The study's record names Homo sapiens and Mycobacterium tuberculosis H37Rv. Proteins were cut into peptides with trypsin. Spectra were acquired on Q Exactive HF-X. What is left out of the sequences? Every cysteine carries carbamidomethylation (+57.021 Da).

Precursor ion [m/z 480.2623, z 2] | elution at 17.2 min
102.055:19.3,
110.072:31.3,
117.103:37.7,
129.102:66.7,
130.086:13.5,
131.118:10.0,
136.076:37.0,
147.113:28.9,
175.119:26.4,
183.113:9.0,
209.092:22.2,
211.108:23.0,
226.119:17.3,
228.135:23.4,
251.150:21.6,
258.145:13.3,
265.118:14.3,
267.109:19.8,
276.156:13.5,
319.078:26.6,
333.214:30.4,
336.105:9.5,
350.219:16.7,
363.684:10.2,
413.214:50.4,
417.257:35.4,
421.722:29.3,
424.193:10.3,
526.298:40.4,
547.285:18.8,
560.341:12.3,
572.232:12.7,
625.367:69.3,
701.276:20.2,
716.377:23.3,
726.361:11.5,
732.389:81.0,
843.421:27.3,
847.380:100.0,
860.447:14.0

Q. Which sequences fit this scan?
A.
- VQGDNISVK (confidence 0.99)

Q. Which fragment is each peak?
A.
  147.113 y1
  333.214 y3
  560.341 y5
  732.389 y7
  860.447 y8
  228.135 b2
  129.102 y1-H2O
  130.086 y1-NH3
  843.421 y8-NH3
  421.722 y8-H2O++
  211.108 b2-NH3

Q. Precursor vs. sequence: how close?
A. Theoretical m/z 480.2615; mass error +1.8 ppm.

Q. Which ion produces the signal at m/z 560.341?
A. Ion y5 is the peak at m/z 560.341: the last 5 residues (NISVK), charge 1+.

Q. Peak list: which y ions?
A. y1, y3, y5, y7 and y8.

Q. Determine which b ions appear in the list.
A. b2.